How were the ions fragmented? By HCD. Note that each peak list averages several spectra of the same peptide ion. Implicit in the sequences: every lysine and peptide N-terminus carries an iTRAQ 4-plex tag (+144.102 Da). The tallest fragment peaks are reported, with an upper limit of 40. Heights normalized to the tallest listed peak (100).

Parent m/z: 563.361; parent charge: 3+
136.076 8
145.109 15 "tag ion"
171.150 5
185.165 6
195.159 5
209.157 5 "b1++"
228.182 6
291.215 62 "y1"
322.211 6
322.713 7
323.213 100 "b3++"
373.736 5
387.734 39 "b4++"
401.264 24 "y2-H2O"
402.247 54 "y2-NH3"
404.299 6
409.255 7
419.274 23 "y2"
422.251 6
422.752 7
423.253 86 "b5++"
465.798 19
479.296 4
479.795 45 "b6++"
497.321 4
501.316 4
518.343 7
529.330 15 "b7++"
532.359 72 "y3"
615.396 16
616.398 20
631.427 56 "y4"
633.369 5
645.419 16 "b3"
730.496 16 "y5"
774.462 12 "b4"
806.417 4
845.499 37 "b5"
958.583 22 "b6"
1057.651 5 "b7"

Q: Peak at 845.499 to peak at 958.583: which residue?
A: The gap equals 113.084 and corresponds to leucine or isoleucine (L/I), which has a residue mass of 113.084.

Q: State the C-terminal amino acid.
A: K (lysine).

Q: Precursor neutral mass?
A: Neutral mass: 1687.061 Da; formula: (m/z − 1.00728) × 3.

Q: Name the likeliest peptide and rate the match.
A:
1. KIDEALVVLQK: 0.99

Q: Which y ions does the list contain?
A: y1, y2, y3, y4 and y5.